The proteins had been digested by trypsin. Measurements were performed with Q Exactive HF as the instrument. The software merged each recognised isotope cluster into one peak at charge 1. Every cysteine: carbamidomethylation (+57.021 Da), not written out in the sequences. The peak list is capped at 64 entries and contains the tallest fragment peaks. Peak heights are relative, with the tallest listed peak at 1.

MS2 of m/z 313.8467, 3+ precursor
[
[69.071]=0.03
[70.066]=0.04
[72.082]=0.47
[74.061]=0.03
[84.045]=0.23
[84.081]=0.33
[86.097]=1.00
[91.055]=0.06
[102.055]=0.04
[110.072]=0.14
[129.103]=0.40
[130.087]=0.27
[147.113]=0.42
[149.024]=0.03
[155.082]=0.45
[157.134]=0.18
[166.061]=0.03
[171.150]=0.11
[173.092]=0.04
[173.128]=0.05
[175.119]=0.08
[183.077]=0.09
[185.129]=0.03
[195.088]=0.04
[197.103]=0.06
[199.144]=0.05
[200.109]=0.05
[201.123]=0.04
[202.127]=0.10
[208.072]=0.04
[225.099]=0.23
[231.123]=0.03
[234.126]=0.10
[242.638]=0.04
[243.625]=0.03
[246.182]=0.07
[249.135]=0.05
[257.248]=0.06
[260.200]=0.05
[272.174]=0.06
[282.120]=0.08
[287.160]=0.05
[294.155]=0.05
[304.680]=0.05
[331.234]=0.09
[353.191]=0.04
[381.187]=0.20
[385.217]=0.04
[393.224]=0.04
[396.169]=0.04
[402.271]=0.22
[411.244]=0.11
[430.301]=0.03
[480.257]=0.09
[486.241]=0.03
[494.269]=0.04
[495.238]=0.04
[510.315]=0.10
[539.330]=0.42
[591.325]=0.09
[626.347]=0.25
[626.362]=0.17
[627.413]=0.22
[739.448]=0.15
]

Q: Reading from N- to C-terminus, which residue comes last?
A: Lysine (K).

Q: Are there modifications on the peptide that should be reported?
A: No.

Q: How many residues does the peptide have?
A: Number of residues: 9.

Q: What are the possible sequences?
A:
1. EAISHGVVK - very high, 99%

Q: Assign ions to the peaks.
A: Imm-V 72.082, y1^2 74.061, Imm-E-H2O 84.045, Imm-K-NH3 84.081, Imm-L/I 86.097, a1 102.055, Imm-H 110.072, y1-H2O 129.103, y1-NH3 130.087, y1 147.113, int. AI-CO 157.134, int. VV-CO 171.150, a2 173.092, y3^2 173.128, b2-H2O 183.077, int. AI 185.129, int. HG 195.088, int. SH-CO 197.103, int. VV 199.144, int. IS 201.123, int. SH 225.099, y2 246.182, int. SHG 282.120, int. HGV 294.155, y6-H2O^2 304.680, int. SHGV 381.187, int. HGVV 393.224, y4 402.271, y5 539.330, y6 626.362, y7 739.448

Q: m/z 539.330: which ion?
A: Ion: y5. m/z: 539.330. Corresponds to the last 5 residues (HGVVK), charge 1+.

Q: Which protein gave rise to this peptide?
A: Fructose-bisphosphate aldolase (SMACR_08213, A0A8S8ZDL3), residues 280 to 288.